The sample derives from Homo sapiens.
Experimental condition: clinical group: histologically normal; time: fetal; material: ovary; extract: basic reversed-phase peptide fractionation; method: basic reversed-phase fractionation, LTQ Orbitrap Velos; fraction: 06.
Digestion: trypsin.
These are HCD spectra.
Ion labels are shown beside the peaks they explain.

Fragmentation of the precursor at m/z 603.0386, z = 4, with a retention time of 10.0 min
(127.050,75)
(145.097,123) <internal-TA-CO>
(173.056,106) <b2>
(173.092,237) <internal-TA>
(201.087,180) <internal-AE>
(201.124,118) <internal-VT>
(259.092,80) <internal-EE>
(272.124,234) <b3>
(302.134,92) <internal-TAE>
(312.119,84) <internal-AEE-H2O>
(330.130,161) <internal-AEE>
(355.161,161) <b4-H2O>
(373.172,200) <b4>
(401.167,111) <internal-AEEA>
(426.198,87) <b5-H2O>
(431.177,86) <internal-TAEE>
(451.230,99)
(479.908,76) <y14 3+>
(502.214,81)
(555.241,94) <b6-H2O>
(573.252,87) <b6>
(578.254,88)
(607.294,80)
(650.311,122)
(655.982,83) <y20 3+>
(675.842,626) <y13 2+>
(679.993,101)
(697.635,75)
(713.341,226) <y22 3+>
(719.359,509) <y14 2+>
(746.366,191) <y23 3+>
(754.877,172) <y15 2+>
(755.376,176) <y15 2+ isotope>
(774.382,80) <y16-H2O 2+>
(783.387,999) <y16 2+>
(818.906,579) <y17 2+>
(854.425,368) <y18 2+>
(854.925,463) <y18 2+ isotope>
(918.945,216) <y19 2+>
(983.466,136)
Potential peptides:
- GDVTAEEAAGASPAKANGQEN(deam)GHVK	0.50
- GDVTAEEAAGASPAKAN(deam)GQENGHVK	0.40
- GDVTAEEAAGASPAKANGQ(deam)ENGHVK	0.05
The doubt is over which residue is modified.